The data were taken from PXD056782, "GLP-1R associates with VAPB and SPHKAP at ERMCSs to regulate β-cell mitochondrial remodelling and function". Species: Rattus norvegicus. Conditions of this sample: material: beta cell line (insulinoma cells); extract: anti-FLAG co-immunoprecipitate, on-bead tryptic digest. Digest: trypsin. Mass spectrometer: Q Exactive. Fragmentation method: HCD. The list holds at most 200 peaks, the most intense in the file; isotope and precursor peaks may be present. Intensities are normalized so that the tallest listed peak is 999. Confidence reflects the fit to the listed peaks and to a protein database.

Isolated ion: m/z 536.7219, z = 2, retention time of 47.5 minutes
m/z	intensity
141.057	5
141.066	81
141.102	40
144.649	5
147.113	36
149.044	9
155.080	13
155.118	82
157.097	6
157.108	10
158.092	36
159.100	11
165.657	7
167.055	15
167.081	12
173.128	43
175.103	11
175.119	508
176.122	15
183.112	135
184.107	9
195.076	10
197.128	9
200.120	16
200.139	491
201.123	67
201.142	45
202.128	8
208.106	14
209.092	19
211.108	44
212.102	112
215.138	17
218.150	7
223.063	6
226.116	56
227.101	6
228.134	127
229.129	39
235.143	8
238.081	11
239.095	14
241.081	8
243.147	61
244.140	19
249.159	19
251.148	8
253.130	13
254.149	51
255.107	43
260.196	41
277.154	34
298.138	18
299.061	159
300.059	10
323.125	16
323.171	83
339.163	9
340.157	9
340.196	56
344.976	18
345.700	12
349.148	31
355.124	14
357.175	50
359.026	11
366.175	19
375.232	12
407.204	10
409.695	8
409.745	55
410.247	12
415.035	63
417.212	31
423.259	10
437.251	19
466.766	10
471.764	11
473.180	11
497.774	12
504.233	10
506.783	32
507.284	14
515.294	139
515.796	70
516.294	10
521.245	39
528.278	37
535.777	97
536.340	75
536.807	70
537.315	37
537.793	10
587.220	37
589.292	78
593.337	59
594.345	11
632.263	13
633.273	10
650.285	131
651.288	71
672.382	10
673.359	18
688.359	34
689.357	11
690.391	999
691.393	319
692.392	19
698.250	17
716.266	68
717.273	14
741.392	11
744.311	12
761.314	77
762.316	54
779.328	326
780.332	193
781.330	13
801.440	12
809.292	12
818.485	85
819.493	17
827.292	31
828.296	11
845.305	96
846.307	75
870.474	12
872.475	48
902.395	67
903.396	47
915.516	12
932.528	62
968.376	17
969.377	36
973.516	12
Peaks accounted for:
ion	m/z
y1 +R	175.119
y3 +YC(diox)	473.180
y4 +N	587.220
y5 +E	716.266
y6 +E	845.305
b2 +NL	228.134
b3 +E	357.175
y1-H2O	157.108
y1-NH3	158.092
y5-H2O	698.250
y6-H2O	827.292
b2-NH3	211.108
b3-H2O	339.163
a2	200.139
y1 13C	176.122
a2 13C	201.142
y5 13C	717.273
y6-H2O 13C	828.296
y6 13C	846.307
Sequences that fit:
  NLEENYC(diox)R	very likely
Elemental formula: C42H65N13O18S
Theoretical neutral mass: 1071.4291 Da
Error: +0.1 ppm
Explained intensity: 24%
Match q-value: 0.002
Protein's organism: Rattus norvegicus
Neutral mass: 1071.429 Da
Residues whose order the peaks leave open: N1-L2, Y6-C7